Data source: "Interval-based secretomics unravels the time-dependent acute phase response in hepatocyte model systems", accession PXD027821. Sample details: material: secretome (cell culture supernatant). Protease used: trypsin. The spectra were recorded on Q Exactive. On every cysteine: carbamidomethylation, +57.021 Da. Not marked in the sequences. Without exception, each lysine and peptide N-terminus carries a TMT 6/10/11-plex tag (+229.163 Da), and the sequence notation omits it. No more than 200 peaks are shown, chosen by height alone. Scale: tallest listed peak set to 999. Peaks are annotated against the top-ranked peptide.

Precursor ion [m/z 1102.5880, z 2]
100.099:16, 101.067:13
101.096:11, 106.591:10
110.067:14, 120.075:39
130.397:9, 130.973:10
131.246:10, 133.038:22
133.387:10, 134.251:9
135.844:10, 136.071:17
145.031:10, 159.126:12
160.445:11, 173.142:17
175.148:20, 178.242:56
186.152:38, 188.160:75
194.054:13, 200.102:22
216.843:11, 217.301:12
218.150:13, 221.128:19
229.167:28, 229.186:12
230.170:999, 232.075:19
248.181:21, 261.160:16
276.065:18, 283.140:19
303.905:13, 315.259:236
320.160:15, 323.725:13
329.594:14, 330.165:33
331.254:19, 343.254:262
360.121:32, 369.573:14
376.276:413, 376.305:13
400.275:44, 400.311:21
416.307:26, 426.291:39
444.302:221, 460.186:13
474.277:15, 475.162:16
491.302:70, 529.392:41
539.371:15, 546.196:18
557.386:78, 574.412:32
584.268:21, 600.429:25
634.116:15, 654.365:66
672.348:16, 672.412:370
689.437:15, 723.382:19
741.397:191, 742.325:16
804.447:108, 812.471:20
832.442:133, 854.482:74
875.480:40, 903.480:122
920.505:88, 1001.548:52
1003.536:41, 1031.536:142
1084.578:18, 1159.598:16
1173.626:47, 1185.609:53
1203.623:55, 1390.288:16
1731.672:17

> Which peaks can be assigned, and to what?
| m/z | ion |
|---|---|
| 376.276 | y1 +K |
| 491.302 | y2 +D |
| 654.365 | y3 +Y |
| 741.397 | y4 +S |
| 854.482 | y5 +I |
| 1001.548 | y6 +F |
| 1173.626 | y8 +AT |
| 343.254 | b1 +I |
| 444.302 | b2 +T |
| 557.386 | b3 +L |
| 672.412 | b4 +D |
| 832.442 | b5 +C |
| 903.480 | b6 +A |
| 1031.536 | b7 +Q |
| 1203.623 | b9 +AT |
| 474.277 | y2-NH3 |
| 723.382 | y4-H2O |
| 426.291 | b2-H2O |
| 539.371 | b3-H2O |
| 1185.609 | b9-H2O |
| 315.259 | a1 |
| 416.307 | a2 |
| 529.392 | a3 |
| 804.447 | a5 |
| 875.480 | a6 |
| 200.102 | internal AQ |
| 232.075 | internal CA |
| 261.160 | internal FI |
| 276.065 | internal DC |
| 320.160 | internal ATF |
| 330.165 | internal TLD |
| 460.186 | internal LDCA |
| 475.162 | internal DCAQ |
| 230.170 | whole tag |

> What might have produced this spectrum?
  ITLDCAQATFISYDK [very strong]

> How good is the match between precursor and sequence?
We calculate m/z 1102.5873, so the error is +0.6 ppm.